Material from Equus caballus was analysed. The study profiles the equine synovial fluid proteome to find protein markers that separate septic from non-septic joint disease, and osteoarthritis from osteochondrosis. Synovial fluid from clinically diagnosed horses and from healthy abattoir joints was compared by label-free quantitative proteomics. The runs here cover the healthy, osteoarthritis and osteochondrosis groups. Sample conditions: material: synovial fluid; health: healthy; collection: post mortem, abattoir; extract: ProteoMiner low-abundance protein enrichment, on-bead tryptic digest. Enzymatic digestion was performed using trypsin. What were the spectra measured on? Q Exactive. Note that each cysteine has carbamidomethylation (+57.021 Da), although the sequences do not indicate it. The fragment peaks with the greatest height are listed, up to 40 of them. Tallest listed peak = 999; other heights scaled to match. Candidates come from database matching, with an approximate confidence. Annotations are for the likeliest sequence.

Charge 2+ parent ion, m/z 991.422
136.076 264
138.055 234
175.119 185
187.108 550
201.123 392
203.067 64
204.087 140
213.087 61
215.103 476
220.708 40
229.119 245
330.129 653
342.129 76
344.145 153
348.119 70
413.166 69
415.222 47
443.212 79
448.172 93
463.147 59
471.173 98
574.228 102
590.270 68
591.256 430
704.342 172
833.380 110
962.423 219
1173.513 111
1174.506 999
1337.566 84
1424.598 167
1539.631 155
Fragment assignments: -
Top candidate: no peptide assigned